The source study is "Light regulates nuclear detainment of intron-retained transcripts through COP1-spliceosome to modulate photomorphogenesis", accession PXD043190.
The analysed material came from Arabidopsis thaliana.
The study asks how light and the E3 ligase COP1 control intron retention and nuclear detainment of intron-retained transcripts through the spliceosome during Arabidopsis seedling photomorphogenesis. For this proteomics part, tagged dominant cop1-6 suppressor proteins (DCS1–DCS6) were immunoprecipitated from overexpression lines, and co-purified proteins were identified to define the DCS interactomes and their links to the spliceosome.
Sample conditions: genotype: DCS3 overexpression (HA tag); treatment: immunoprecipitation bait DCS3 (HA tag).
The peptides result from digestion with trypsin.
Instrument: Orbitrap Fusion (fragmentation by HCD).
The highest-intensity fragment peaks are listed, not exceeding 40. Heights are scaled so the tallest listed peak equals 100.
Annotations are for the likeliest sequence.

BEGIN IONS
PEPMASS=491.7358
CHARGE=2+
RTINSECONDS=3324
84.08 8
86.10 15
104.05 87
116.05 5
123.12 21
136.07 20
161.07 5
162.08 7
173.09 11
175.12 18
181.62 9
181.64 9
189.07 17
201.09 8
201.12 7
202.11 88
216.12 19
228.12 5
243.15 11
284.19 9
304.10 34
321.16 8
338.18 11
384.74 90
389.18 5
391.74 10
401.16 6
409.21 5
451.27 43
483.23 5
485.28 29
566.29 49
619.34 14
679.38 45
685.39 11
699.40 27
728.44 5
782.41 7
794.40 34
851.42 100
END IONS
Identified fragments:
* 175.12 = y1
* 338.18 = y2
* 451.27 = y3
* 566.29 = y4
* 679.38 = y5
* 794.40 = y6
* 851.42 = y7
* 189.07 = b2
* 304.10 = b3
* 321.16 = y2-NH3
* 161.07 = a2
* 401.16 = internal GDID
* 86.10 = imm L/I
* 104.05 = imm M
* 136.07 = imm Y
Suggested sequence: MGDIDLYR
Conf.: 99%
Elemental formula: C42H67N11O14S
Monoisotopic mass: 981.4590 Da
Precursor mass error: -2.0 ppm
Order not shown by the fragments: none